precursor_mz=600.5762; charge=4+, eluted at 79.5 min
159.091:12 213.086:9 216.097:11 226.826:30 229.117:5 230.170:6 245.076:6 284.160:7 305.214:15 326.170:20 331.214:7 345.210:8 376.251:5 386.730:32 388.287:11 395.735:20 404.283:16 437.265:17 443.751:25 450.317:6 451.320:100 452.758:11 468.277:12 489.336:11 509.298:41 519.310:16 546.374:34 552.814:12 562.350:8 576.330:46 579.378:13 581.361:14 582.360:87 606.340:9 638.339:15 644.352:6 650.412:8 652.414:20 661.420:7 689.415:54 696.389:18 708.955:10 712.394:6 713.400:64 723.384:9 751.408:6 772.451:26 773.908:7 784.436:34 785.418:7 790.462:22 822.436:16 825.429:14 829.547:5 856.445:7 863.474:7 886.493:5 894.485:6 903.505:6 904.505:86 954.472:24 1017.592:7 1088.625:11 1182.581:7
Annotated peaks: 451.320 y1; 579.378 y2; 650.412 y3; 894.485 y5; 552.814 y7++; 468.277 b1; 581.361 b2; 696.389 b3; 825.429 b4; 954.472 b5; 1182.581 b7; 562.350 y2-NH3; 305.214 intact tag
Match: [TMTpro]-YIDEEVEIPLDEAQK[TMTpro]
Certainty: firm
PTMs: a TMTpro tag on the N-terminus and a TMTpro tag on K15; Molecular formula: C95[13C]14H173N19[15N]4O36; Precursor error: -0.3 ppm; Explained intensity: 21%; Bonds covered: 11 of 14; Precursor neutral mass: 2398.276 Da; Order not shown by the fragments: V6-E7, P9-L10, D11-E12

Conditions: Sample: Bdellovibrio bacteriovorus HD100. Conditions of this sample: strain: HD100 and K-12 MG1655; material: cell pellet; genotype: wild type; medium: Ca/HEPES buffer. The digesting enzyme was trypsin. Data acquired on Orbitrap Fusion Lumos.